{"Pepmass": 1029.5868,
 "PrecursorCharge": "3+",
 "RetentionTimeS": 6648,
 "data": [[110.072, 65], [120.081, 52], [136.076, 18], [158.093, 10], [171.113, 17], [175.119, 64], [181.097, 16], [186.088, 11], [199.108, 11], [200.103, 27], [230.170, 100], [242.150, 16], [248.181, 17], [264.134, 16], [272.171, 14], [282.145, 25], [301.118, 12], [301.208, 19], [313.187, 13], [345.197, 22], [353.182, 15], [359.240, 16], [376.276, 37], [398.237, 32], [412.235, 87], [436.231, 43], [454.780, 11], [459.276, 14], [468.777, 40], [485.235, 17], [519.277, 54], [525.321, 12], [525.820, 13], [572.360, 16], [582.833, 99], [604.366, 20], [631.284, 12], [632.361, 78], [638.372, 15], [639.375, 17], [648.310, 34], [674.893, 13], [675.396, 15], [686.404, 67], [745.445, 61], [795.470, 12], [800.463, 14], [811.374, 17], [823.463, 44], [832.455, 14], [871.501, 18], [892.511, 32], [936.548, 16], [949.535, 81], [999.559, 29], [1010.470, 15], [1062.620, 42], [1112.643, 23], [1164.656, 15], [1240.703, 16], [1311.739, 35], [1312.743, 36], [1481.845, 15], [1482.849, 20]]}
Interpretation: (tmt)-TQLNHILDLAEQGIAQIQAAQLEALR
Confidence: 0.90
Alternative assignments: none close
Formula: C132[13C]4H229N38[15N]O42
Calculated mass: 3085.7087 Da
Bonds covered: 18 of 25
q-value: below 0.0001
Protein: Ribonuclease PH (rph, Q31PB6)
Protein positions: 213-238
Organism: Synechococcus elongatus
Measured neutral mass: 3085.739 Da
Interpreted peaks: 175.119: y1 | 359.240: y3 | 800.463: y7 | 871.501: y8 | 999.559: y9 | 1112.643: y10 | 1240.703: y11 | 1311.739: y12 | 1481.845: y14 | 459.276: b2 | 572.360: b3 | 686.404: b4 | 823.463: b5 | 412.235: b5^2 | 936.548: b6 | 468.777: b6^2 | 525.321: b7^2 | 1164.656: b8 | 582.833: b8^2 | 639.375: b9^2 | 674.893: b10^2 | 158.093: y1-NH3 | 795.470: a5 | 242.150: internal GIA | 313.187: internal IAQ | 110.072: Imm-H | 230.170: tag ion | 525.820: b7^2 13C | 675.396: b10^2 13C | 1312.743: y12 13C | 1482.849: y14 13C

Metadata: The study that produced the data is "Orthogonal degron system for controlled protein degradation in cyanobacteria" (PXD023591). The biological source of the sample is Synechococcus elongatus PCC 7942 = FACHB-805. Experimental condition: strain: PCC 7942; method: TMT labelling, nanoLC-MS/MS Q Exactive HF-X, HCD DDA; mixed conditions: uninduced, 2 h induced, 4 h induced degron system (3 replicates each). enzyme=trypsin.